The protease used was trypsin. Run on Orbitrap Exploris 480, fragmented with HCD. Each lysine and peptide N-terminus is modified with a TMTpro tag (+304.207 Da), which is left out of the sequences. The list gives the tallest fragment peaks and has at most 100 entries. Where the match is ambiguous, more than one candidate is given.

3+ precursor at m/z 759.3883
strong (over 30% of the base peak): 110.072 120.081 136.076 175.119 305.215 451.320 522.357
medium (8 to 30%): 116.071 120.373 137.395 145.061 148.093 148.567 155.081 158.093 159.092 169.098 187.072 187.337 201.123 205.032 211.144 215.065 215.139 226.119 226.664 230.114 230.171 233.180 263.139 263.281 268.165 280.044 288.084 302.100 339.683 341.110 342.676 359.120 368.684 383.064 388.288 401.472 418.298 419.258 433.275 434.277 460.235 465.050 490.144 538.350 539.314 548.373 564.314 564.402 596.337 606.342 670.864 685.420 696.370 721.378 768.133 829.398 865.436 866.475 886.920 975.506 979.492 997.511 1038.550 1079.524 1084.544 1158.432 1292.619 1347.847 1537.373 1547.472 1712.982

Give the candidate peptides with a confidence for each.
NSSQGSVDLSMGLSSFISR
Match probability: 99%

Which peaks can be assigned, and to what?
120.081 is imm F, 158.093 is y1-NH3, 175.119 is y1, 305.215 is intact tag, 339.683 is y6-H2O++, 419.258 is b1, 696.370 is y6, 721.378 is b4, 865.436 is b6, 866.475 is y8, 979.492 is y9-H2O, 997.511 is y9, 1079.524 is b8, 1084.544 is y10

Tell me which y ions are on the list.
y1, y6, y8, y9 and y10.

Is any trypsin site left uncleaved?
None.

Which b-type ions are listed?
b1, b4, b6 and b8.

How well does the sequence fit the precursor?
Compared with the calculated m/z (759.3886), the error amounts to -0.4 ppm.